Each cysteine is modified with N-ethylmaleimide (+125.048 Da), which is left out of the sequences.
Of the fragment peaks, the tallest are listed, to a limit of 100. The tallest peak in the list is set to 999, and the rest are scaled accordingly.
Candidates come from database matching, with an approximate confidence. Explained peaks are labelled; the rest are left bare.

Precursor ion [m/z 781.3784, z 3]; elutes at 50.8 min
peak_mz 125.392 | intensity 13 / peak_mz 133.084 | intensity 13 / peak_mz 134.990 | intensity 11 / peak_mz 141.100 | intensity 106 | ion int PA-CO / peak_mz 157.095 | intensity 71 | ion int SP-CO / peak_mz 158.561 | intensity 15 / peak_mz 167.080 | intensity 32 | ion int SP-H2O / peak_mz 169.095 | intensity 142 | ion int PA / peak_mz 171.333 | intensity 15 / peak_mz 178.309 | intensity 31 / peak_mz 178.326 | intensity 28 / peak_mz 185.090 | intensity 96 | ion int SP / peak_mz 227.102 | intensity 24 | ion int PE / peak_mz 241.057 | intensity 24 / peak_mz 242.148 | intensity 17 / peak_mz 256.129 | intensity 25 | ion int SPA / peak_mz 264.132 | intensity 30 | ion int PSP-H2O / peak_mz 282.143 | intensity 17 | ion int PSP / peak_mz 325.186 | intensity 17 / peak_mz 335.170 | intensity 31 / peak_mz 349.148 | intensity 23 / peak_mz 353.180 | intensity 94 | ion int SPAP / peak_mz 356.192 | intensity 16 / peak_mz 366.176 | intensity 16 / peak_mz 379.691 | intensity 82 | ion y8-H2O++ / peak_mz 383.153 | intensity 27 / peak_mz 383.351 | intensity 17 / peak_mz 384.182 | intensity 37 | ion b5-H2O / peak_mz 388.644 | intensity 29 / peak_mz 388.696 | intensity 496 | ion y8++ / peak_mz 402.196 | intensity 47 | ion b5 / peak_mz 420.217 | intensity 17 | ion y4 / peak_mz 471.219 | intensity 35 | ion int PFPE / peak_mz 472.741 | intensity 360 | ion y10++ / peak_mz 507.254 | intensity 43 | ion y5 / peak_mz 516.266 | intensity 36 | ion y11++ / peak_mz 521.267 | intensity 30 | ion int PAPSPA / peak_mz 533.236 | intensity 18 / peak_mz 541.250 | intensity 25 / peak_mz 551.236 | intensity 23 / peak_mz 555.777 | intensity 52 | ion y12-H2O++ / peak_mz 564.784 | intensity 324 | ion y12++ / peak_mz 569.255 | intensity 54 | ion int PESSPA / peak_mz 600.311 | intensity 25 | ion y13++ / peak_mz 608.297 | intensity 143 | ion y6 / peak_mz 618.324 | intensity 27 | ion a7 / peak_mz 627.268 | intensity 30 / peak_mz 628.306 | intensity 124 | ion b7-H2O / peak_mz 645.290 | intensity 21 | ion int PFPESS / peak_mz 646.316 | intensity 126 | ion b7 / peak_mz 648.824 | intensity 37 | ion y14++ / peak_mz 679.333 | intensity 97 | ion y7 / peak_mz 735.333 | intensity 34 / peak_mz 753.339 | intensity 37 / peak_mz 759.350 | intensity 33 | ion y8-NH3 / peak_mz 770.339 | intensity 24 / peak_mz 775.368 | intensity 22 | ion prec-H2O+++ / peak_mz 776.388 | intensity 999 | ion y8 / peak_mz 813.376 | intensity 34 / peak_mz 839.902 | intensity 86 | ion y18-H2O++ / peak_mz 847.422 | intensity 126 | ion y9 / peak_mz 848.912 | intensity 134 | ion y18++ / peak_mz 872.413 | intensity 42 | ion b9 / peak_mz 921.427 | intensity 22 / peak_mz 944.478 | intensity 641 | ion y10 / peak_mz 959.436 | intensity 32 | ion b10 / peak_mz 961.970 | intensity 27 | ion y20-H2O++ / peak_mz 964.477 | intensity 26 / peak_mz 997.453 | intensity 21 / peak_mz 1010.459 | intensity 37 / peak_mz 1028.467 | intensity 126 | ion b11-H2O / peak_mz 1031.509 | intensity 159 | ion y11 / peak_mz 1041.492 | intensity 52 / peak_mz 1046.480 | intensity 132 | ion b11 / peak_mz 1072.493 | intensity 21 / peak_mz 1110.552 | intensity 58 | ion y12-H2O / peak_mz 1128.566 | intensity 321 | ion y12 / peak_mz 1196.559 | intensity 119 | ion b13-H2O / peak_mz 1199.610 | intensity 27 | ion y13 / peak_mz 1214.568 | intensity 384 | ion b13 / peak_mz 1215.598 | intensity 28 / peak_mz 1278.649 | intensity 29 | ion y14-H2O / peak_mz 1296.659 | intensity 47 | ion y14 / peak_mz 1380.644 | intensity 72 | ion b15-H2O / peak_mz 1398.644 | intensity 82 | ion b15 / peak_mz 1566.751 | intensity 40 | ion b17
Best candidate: LGSGSPFPESSPAPSPAPATSGSTR
Reliability: 99%
Modifications: none; Formula: C100H156N28O37; Theoretical neutral mass: 2341.1186 Da; Share of listed intensity explained: 89%; Cleavages seen: 15 of 24; Precursor neutral mass: 2341.113 Da; Order not shown by the fragments: L1-S5, P6-F7, P8-E9, G22-R25

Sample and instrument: Species in the dataset: Yarrowia lipolytica and Rhodotorula toruloides. Sample conditions: strain: IFO0880; material: cells; method: label-free data-dependent acquisition, Orbitrap Fusion Lumos. The digest was prepared with trypsin. Fragmented using HCD.